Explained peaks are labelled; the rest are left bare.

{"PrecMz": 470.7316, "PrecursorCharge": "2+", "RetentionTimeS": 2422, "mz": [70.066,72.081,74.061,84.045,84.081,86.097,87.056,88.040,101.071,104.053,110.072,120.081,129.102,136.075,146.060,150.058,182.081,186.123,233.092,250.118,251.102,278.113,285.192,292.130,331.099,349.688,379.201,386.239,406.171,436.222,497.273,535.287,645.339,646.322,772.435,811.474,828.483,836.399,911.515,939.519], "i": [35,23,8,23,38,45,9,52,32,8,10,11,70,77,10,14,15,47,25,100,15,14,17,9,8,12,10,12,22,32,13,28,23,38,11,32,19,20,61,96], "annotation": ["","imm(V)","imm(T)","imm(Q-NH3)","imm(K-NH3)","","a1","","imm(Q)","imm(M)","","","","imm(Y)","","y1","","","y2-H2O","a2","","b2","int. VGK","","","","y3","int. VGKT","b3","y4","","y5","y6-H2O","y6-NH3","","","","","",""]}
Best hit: NYQVGKTM
Confidence in the match: 99%
Not ruled out: none
Modifications: none
Monoisotopic mass: 939.4484 Da
Error: +0.3 ppm
Backbone bonds with an ion: 5 of 7
Protein: Unconventional myosin-IXa (MYO9A, B2RTY4)
Taxon: Homo sapiens
Stretches of unproven order: N1-Y2, K6-T7

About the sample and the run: This one is from Homo sapiens. Experimental condition: extract: MHC class I immunoprecipitated peptides. Note that the peptides were measured with no protease digestion. Instrument = orbitrap.